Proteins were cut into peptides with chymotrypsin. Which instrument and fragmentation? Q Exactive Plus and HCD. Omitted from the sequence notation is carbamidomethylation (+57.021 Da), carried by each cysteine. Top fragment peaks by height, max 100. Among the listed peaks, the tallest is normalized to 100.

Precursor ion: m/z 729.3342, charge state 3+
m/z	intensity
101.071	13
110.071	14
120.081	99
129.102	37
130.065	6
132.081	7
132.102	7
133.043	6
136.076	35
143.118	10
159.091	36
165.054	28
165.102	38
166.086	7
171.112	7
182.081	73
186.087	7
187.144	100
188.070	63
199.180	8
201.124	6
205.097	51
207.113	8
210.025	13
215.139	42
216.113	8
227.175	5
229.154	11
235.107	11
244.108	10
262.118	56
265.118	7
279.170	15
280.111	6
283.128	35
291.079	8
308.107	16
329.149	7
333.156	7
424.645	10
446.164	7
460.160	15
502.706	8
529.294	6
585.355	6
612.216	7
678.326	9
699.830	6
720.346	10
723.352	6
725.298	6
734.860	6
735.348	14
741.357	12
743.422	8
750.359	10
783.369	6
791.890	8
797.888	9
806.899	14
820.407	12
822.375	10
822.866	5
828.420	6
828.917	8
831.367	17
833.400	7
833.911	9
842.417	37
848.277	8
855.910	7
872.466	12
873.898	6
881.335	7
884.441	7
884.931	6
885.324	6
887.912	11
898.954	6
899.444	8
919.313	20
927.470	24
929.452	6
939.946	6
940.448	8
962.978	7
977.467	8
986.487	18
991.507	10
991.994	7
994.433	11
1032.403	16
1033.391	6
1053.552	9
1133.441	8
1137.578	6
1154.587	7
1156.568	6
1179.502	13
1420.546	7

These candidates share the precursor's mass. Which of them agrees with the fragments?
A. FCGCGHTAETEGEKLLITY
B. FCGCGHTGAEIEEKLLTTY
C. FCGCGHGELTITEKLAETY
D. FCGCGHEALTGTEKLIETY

D, which is FCGCGHEALTGTEKLIETY. Matches (b and y ions) = 5 for A, 4 for B, 5 for C and 15 for D.

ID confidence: very strong, 99%
Matched peaks: 110.07 imm H | 120.08 imm F | 133.04 imm C(cam) | 136.08 imm Y | 182.08 y1 | 265.12 y2-H2O | 280.11 a2 | 283.13 y2 | 308.11 b2 | 424.65 b7 2+ | 460.16 b8 2+ | 822.38 b15-H2O 2+ | 822.87 b15-NH3 2+ | 831.37 b15 2+ | 848.28 b7 | 887.91 b16 2+ | 919.31 b8 | 939.95 y17 2+ | 940.45 y17 2+ isotope | 994.43 b18-NH3 2+ | 1032.40 b9 | 1053.55 y9 | 1133.44 b10 | 1137.58 y10-NH3 | 1154.59 y10 | 1420.55 b13